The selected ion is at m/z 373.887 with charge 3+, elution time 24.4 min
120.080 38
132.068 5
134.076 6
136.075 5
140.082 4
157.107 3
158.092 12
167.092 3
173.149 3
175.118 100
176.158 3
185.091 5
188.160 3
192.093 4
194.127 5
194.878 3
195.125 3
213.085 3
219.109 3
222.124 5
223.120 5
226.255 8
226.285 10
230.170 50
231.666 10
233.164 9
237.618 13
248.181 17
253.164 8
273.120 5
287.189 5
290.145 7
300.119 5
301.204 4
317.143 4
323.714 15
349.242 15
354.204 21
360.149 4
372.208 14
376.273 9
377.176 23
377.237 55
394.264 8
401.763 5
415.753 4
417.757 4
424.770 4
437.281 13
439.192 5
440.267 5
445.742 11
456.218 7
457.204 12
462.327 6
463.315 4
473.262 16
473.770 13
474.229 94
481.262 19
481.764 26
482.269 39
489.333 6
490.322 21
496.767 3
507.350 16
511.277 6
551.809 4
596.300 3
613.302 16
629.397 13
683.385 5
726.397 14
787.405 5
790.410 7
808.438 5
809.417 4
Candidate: (tmt)-FIRPSDR
Certainty: secure
Formula: C47[13C]4H83N14[15N]O13; Calculated monoisotopic mass: 1118.6399 Da; Intensity explained: 56%; Cleavages seen: 6 of 6; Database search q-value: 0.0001
Ions assigned:
| m/z | ion |
|---|---|
| 120.080 | imm(F) |
| 157.107 | y1-H2O+ |
| 158.092 | y1-NH3+ |
| 175.118 | y1+ |
| 185.091 | internal PS |
| 230.170 | tag ion |
| 237.618 | y4++ |
| 273.120 | y2-NH3+ |
| 290.145 | y2+ |
| 300.119 | internal PSD |
| 323.714 | b3++ |
| 349.242 | a1+ |
| 360.149 | y3-NH3+ |
| 372.208 | y6++ |
| 377.176 | y3+ |
| 377.237 | b1+ |
| 415.753 | b5++ |
| 456.218 | y4-H2O+ |
| 457.204 | y4-NH3+ |
| 462.327 | a2+ |
| 474.229 | y4+ |
| 490.322 | b2+ |
| 613.302 | y5-NH3+ |
| 629.397 | b3-NH3+ |

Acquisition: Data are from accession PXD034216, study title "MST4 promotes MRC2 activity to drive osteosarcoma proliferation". Sample organism: Homo sapiens. Conditions of this sample: strain: SaOS-2; material: osteosarcoma cells; tmt mix: MST4 overexpression and empty vector control, three replicates each. Digested with trypsin. Fragment spectra were generated by HCD and measured on Orbitrap Fusion.